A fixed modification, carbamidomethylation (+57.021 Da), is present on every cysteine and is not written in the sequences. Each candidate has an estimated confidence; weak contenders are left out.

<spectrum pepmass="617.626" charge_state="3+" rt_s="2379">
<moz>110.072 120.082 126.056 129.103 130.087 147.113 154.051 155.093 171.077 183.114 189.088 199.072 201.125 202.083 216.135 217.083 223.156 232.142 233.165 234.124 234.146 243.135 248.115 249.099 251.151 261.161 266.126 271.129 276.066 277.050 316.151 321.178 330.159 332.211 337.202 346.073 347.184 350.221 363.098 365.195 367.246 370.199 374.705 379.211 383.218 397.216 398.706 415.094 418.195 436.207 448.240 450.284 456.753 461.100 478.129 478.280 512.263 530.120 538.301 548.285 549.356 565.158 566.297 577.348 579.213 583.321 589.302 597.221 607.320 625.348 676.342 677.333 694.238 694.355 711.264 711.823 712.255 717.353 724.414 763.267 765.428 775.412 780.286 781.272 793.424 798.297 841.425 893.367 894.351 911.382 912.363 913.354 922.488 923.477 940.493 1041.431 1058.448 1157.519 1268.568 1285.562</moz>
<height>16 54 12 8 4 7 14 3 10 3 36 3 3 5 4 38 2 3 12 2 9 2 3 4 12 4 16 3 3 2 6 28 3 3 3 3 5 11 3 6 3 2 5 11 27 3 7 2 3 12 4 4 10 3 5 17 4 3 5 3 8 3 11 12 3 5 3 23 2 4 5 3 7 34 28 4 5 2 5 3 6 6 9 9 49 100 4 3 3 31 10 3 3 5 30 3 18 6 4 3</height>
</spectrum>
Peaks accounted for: 147.113 is y1 | 234.146 is y2 | 321.178 is y3 | 436.207 is y4 | 711.264 is y6 | 798.297 is y7 | 911.382 is y8 | 1058.448 is y9 | 1157.519 is y10 | 711.823 is y12(2+) | 217.083 is b2 | 316.151 is b3 | 566.297 is b5 | 694.355 is b6 | 793.424 is b7 | 397.216 is b7(2+) | 940.493 is b8 | 129.103 is y1-H2O | 130.087 is y1-NH3 | 216.135 is y2-H2O | 418.195 is y4-H2O | 579.213 is y5-NH3 | 694.238 is y6-NH3 | 780.286 is y7-H2O | 781.272 is y7-NH3 | 893.367 is y8-H2O | 894.351 is y8-NH3 | 1041.431 is y9-NH3 | 199.072 is b2-H2O | 548.285 is b5-H2O | 676.342 is b6-H2O | 677.333 is b6-NH3 | 775.412 is b7-H2O | 922.488 is b8-H2O | 189.088 is a2 | 538.301 is a5 | 765.428 is a7 | 183.114 is internal-IS-H2O | 201.125 is internal-IS | 223.156 is internal-LH-CO | 233.165 is internal-FI-CO | 251.151 is internal-LH | 261.161 is internal-FI | 266.126 is internal-HQ | 276.066 is internal-N(deam)C | 350.221 is internal-VLH | 363.098 is internal-SN(deam)C | 365.195 is internal-HQV | 379.211 is internal-LHQ | 478.129 is internal-SN(deam)CD | 478.280 is internal-VLHQ | 512.263 is internal-HQVF | 110.072 is imm(H) | 120.082 is imm(F)
Best match: SEVLHQVFISN(deam)CDSSK
ID confidence: firm, 99%
Alternatives: none found
Modifications: deamidation on N11; Formula: C78H123N21O29S; Protein's organism: Homo sapiens; Stretches of unproven order: S1-E2, N11-C12

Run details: organism=Homo sapiens. The protein sample was treated with trypsin for digestion. Peptide fragmentation: HCD.